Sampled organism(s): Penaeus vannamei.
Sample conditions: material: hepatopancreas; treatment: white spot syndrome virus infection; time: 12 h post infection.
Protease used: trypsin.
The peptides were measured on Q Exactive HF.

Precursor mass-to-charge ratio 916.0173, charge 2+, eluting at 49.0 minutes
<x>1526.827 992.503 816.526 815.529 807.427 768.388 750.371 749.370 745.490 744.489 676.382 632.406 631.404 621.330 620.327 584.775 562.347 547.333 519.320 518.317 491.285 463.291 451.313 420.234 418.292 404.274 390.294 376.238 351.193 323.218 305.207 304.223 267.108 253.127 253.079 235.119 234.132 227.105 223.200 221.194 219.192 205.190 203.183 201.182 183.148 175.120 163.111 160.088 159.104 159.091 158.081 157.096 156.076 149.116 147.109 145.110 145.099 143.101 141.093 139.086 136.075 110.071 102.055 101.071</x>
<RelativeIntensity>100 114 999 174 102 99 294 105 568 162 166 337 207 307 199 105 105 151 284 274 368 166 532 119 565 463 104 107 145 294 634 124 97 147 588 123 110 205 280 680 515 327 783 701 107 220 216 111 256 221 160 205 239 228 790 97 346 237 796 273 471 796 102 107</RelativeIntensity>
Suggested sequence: [iTRAQ8plex]-LEEMQGFIQK[iTRAQ8plex] - strong, 90%
PTMs: an iTRAQ 8-plex tag on the N-terminus and an iTRAQ 8-plex tag on K10; Calculated mass: 1830.0171 Da; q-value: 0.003; Organism: Penaeus vannamei; Neutral mass: 1830.020 Da
Labelled peaks: 101.071 [immonium Q]; 102.055 [immonium E]; 390.294 [a1]; 418.292 [b1]; 451.313 [y1]; 547.333 [b2]; 562.347 [y2-NH3]; 676.382 [b3]; 807.427 [b4]; 992.503 [b6]